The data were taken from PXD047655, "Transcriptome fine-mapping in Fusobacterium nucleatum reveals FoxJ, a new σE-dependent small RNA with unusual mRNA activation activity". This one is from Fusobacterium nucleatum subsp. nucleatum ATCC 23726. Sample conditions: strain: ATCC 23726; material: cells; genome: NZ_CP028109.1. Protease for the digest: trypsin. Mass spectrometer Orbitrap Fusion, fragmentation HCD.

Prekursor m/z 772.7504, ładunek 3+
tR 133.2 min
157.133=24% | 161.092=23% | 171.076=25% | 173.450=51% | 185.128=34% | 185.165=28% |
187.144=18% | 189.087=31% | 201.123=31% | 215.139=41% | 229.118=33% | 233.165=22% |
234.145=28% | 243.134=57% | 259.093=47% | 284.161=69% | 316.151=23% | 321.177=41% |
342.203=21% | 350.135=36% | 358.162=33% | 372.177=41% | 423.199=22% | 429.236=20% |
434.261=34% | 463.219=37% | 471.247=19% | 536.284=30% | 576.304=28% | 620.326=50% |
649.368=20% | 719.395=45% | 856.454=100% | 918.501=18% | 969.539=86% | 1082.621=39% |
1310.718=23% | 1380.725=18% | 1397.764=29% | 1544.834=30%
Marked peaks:
m/z 234.145: y2
m/z 321.177: y3
m/z 161.092: y3²⁺
m/z 434.261: y4
m/z 620.326: y6
m/z 719.395: y7
m/z 856.454: y8
m/z 969.539: y9
m/z 1082.621: y10
m/z 1397.764: y13
m/z 1544.834: y14
m/z 189.087: b2
m/z 171.076: b2-H2O
m/z 284.161: b3-H2O
m/z 187.144: internal-TL-CO
m/z 201.123: internal-IS
m/z 215.139: internal-TL
m/z 229.118: internal-EV
m/z 243.134: internal-LE
m/z 259.093: internal-EE
m/z 316.151: internal-SDL
m/z 342.203: internal-EVI
m/z 350.135: internal-FSD
m/z 358.162: internal-EEV
m/z 372.177: internal-LEE
m/z 423.199: internal-HVAD
m/z 429.236: internal-SDLI
m/z 463.219: internal-IFSD
m/z 471.247: internal-LEEV
ID: STLEEVIFSDLIIHVADISSK
Conf.: 0.99
Alternatives: none
Modified residues: none
Molecular formula: C104H170N24O35
Theoretical neutral mass: 2315.2260 Da
Error: +1.4 ppm
Share of listed intensity explained: 79%
Cleavages seen: 11 of 20
Species: Fusobacterium nucleatum